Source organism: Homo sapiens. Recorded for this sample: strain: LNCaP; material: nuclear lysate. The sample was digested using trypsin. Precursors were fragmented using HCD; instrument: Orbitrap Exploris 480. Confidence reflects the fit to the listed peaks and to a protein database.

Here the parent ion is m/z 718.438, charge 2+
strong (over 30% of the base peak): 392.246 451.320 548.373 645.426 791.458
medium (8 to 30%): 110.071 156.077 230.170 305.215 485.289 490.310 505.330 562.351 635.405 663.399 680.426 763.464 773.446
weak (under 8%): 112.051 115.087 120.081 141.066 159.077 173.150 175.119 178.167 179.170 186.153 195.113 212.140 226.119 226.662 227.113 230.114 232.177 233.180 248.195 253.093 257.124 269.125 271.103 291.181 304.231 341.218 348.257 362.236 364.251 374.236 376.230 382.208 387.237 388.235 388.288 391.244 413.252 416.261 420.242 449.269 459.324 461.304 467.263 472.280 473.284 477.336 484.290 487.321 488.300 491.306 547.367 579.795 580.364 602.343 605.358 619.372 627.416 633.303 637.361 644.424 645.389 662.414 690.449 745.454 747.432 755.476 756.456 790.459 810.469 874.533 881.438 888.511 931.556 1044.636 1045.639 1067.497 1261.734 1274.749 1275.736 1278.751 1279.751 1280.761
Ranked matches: {"(+304.21)-SLGTQPPK(+304.21)": "very strong"}
Modified residues: a TMTpro tag on the N-terminus and a TMTpro tag on K8
Chemical formula: C52[13C]14H112N12[15N]4O18
Theoretical neutral mass: 1434.8692 Da
Share of listed intensity explained: 64%
Bond coverage: 7 of 7
Protein: Nucleolar and coiled-body phosphoprotein 1 (NOLC1, Q14978)
Measured neutral mass: 1434.861 Da
Matched peaks: y3 645.43, y1 451.32, b5 791.46, y2 548.37, b1 392.25, b4 663.40, tag ion 305.22, a5 763.46, b2 505.33, b3 562.35, b5-H2O 773.45, a4 635.41, y4-NH3 756.46, b4-H2O 645.39, a1 364.25, y3-H2O 627.42, a2 477.34, y6 931.56, b2-H2O 487.32, y4-H2O 755.48, internal TQ 230.11, internal PP 195.11, b6 888.51, internal GT 159.08, internal QP 226.12, y7 13C 1045.64, y5 874.53, y7 1044.64, internal GT-H2O 141.07